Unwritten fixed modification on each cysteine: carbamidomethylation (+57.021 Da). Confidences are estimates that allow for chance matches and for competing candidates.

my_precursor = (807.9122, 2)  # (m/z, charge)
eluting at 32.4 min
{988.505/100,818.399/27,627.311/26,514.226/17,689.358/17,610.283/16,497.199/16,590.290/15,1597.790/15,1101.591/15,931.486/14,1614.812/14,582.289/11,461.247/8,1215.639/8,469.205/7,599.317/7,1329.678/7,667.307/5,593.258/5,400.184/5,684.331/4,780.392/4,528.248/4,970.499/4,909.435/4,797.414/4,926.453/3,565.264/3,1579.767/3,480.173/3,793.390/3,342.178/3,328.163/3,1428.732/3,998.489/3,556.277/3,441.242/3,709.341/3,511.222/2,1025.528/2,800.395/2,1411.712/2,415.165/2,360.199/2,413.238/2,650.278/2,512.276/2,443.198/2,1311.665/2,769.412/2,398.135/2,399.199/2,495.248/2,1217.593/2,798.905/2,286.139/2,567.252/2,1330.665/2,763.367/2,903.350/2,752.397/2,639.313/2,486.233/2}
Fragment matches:
360.199 → y3 +NAR
461.247 → y4 +T
590.290 → y5 +E
689.358 → y6 +V
818.399 → y7 +E
931.486 → y8 +L
988.505 → y9 +G
1101.591 → y10 +I
1215.639 → y11 +N
1329.678 → y12 +N
286.139 → b3 +ADV
400.184 → b4 +N
514.226 → b5 +N
627.311 → b6 +I
684.331 → b7 +G
797.414 → b8 +L
926.453 → b9 +E
1025.528 → b10 +V
800.395 → y7-H2O
970.499 → y9-H2O
599.317 → y11-H2O²⁺
1311.665 → y12-H2O
1411.712 → y13-NH3
497.199 → b5-NH3
610.283 → b6-NH3
667.307 → b7-NH3
780.392 → b8-NH3
909.435 → b9-NH3
486.233 → a5
798.905 → parent-H2O²⁺
1614.812 → parent
328.163 → internal VNN
342.178 → internal NNI
399.199 → internal NNIG
413.238 → internal IGLE
Suggested sequence: ADVNNIGLEVETNAR
Confidence: 0.99
Chemical formula: C66H111N21O26
Calculated monoisotopic mass: 1613.8009 Da
Mass error: +5.5 ppm
Cleavages seen: 10 of 14
Peptide ends: one end was not made by the enzyme
Stretches of unproven order: A1-V3, N13-R15

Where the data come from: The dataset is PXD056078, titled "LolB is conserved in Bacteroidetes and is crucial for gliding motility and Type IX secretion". The sample was taken from Flavobacterium johnsoniae. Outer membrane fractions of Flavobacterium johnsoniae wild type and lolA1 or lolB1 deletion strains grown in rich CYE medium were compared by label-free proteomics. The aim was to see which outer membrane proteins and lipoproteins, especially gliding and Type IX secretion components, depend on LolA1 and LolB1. The digest was prepared with trypsin. Instrument: timsTOF Pro.